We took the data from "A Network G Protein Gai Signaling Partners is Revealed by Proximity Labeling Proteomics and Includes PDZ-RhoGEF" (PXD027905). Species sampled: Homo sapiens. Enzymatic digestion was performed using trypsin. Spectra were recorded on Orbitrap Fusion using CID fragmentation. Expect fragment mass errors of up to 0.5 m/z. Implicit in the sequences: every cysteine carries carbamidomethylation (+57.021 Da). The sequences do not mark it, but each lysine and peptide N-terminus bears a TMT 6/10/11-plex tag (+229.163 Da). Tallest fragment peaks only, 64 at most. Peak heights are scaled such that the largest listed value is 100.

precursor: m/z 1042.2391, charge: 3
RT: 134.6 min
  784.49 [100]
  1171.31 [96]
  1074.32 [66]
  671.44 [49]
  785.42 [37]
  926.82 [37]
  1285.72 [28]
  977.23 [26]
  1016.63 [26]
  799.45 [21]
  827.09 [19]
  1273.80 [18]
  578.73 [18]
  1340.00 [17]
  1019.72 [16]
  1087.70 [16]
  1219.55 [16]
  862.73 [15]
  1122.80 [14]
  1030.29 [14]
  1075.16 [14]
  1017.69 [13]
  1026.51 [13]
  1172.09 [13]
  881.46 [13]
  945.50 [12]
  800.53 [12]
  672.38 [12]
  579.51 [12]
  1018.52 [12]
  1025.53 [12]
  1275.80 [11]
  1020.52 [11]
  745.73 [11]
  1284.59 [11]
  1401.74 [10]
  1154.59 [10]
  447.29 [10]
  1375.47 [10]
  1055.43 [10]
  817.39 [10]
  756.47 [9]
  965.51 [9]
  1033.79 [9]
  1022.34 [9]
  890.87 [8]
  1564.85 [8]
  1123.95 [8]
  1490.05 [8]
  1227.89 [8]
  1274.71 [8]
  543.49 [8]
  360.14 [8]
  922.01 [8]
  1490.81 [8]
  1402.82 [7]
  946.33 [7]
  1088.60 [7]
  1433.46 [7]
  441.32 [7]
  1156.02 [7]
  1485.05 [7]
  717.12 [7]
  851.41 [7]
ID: AELQLPPPPPPGHYGAWAAQELQAK (99%)
Calculated mass: 3123.6911 Da
Backbone bonds with an ion: 19 of 24
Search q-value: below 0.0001
From protein: Splicing factor 3B subunit 2 (SF3B2, Q13435)
Protein positions: 11-35
Peak assignments:
  784.49 [100] b(5)
  1171.31 [96] y(20)^2
  1074.32 [66] y(18)^2
  671.44 [49] b(4)
  785.42 [37] b(5) 13C
  926.82 [37] b(16)^2
  1285.72 [28] unassigned
  977.23 [26] y(16)^2
  1016.63 [26] y(7)
  799.45 [21] y(5)-H2O
  827.09 [19] unassigned
  1273.80 [18] y(9)
  578.73 [18] unassigned
  1340.00 [17] b(23)^2
  1019.72 [16] b(17)^2
  1087.70 [16] y(8)
  1219.55 [16] unassigned
  862.73 [15] b(14)^2
  1122.80 [14] y(19)^2
  1030.29 [14] unassigned
  1075.16 [14] unassigned
  1017.69 [13] y(7) 13C
  1026.51 [13] unassigned
  1172.09 [13] unassigned
  881.46 [13] b(6)
  945.50 [12] y(6)
  800.53 [12] unassigned
  672.38 [12] b(4) 13C
  579.51 [12] unassigned
  1018.52 [12] unassigned
  1025.53 [12] y(17)^2
  1275.80 [11] b(22)^2
  1020.52 [11] unassigned
  745.73 [11] unassigned
  1284.59 [11] unassigned
  1401.74 [10] y(11)
  1154.59 [10] b(20)^2
  447.29 [10] y(2)
  1375.47 [10] b(24)^2
  1055.43 [10] b(18)^2
  817.39 [10] y(5)
  756.47 [9] a(5)
  965.51 [9] unassigned
  1033.79 [9] unassigned
  1022.34 [9] unassigned
  890.87 [8] b(15)^2
  1564.85 [8] y(12)
  1123.95 [8] unassigned
  1490.05 [8] unassigned
  1227.89 [8] y(21)^2
  1274.71 [8] y(9) 13C
  543.49 [8] b(3)
  360.14 [8] unassigned
  922.01 [8] unassigned
  1490.81 [8] unassigned
  1402.82 [7] y(11) 13C
  946.33 [7] y(6) 13C
  1088.60 [7] y(8) 13C
  1433.46 [7] unassigned
  441.32 [7] b(6)^2
  1156.02 [7] unassigned
  1485.05 [7] unassigned
  717.12 [7] unassigned
  851.41 [7] y(13)^2